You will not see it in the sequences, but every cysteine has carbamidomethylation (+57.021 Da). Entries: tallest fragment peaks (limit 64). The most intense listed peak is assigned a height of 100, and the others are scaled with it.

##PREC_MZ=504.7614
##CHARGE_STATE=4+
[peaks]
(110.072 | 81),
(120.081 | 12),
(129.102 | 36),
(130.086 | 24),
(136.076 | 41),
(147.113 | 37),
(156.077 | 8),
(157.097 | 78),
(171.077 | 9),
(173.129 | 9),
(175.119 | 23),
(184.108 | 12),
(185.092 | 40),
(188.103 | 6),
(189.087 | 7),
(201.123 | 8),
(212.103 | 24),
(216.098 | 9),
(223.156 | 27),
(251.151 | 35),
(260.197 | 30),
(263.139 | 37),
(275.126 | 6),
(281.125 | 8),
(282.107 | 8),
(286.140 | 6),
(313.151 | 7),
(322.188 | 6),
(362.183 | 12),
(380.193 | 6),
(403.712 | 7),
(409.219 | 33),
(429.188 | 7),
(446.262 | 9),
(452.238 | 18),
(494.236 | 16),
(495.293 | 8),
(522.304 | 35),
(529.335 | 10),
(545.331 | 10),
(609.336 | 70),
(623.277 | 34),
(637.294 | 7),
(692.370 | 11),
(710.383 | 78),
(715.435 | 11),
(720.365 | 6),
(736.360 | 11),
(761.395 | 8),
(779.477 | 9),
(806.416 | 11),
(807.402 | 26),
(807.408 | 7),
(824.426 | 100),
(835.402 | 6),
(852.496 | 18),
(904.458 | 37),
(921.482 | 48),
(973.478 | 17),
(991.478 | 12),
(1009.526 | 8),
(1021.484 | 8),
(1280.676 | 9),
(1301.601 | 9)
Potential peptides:
1) HIENELYQHHAVVGEIK [0.99]
Elemental formula: C90H138N26O27
Theoretical neutral mass: 2015.0225 Da
Precursor error: -3.0 ppm
Backbone bonds with an ion: 11 of 16
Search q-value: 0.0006
Neutral mass: 2015.016 Da
Order not fixed by the main ion series: H1-I2, Y7-H9, A11-V12, G14-E15
Peak identities:
| m/z | ion |
|---|---|
| 110.072 | immonium H |
| 129.102 | y1-H2O |
| 130.086 | y1-NH3 |
| 136.076 | immonium Y |
| 147.113 | y1 |
| 223.156 | a2 |
| 251.151 | b2 |
| 260.197 | y2 |
| 286.140 | VGE internal |
| 362.183 | b3-H2O |
| 380.193 | b3 |
| 429.188 | YQH internal |
| 446.262 | y4 |
| 494.236 | b4 |
| 545.331 | y5 |
| 623.277 | b5 |
| 715.435 | y7 |
| 736.360 | b6 |
| 852.496 | y8 |
| 1280.676 | y11 |
| 1301.601 | b10 |

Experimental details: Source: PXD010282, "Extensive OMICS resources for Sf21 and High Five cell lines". Organisms in this study: Spodoptera frugiperda and Trichoplusia ni. The protease here was trypsin. Peaks come from MaxQuant's processed lists, in which most multiply charged fragments are given as 1+.